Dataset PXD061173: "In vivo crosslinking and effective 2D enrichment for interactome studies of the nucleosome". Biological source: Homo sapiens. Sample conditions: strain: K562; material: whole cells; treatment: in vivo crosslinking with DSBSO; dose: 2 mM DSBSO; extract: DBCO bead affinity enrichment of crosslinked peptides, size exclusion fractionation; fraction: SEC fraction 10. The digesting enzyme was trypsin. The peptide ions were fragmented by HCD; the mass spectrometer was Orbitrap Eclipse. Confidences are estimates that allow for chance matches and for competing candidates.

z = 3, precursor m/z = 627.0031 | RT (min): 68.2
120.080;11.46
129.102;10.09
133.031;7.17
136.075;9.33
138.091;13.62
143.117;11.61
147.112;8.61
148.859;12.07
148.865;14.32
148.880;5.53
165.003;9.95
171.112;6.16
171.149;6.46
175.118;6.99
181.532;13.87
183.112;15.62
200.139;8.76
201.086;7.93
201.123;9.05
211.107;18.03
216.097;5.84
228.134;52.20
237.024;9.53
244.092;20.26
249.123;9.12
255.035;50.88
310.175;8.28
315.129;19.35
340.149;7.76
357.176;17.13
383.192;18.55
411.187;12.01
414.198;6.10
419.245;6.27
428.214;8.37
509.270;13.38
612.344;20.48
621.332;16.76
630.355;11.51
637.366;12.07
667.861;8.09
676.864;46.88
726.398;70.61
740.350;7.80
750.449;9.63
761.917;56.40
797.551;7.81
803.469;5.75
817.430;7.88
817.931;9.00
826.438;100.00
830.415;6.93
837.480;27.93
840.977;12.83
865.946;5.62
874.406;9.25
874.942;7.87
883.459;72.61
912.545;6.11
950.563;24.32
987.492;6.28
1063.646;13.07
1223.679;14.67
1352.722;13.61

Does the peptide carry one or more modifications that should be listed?
Yes, it carries carbamidomethylation on C7.

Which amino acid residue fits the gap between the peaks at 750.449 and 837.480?
That is a gap of 87.031, so it matches serine (S) (residue mass 87.032).

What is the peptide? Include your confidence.
INEAVEC[Carbamidomethyl]LLSLKAQYK
Confidence: almost certain, 99%

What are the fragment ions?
{"826.44": "y14++", "883.46": "y15++", "726.40": "y12++", "761.92": "y13++", "228.13": "b2", "676.86": "y11++", "837.48": "y7", "950.56": "y8", "612.34": "y10++", "244.09": "NE internal", "315.13": "NEA internal", "211.11": "b2-NH3", "357.18": "b3", "621.33": "p-NH3+++", "183.11": "LS-H2O internal", "1223.68": "y10", "1352.72": "y11", "509.27": "y4", "1063.65": "y9", "637.37": "y5", "411.19": "b4-NH3", "143.12": "AV-CO internal", "129.10": "y1-H2O", "750.45": "y6", "136.08": "immonium Y", "201.12": "LS internal", "817.93": "y14-NH3++", "200.14": "a2", "147.11": "y1", "428.21": "b4", "310.18": "y2", "667.86": "y11-H2O++", "201.09": "EA internal", "817.43": "y14-H2O++", "874.94": "y15-NH3++", "340.15": "b3-NH3", "419.25": "y7++", "171.11": "AV internal", "414.20": "NEAV internal", "216.10": "NE-CO internal"}

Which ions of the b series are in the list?
b2, b3 and b4.

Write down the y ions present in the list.
y1, y2, y4, y5, y6, y7, y8, y9, y10, y11, y12, y13, y14 and y15.

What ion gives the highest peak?
m/z 826.438, ion y14++, the last 14 residues (EAVECLLSLKAQYK), charge 2+.

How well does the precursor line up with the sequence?
Calc. m/z 627.0046, error -2.5 ppm.